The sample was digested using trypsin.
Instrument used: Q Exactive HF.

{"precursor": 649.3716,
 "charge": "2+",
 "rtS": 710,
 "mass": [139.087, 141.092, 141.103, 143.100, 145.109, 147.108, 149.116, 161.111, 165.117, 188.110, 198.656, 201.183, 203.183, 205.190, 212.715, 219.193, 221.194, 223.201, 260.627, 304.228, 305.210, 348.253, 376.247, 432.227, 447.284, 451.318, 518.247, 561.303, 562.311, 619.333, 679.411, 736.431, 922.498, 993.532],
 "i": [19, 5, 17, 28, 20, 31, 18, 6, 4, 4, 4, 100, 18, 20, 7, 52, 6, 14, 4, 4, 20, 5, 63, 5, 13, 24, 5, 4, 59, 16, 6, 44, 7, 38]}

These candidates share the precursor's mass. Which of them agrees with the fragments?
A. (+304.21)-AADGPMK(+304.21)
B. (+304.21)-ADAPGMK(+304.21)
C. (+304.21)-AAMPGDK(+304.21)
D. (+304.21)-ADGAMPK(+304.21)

A
Matched b and y ions per candidate: 8 for A, 5 for B, 4 for C and 5 for D.

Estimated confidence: high
Explained peaks: 376.247 b(1) | 562.311 b(3) | 736.431 y(4) | 451.318 y(1) | 305.210 whole tag | 619.333 b(4) | 447.284 b(2) | 922.498 y(6) | 679.411 y(3) | 348.253 a(1)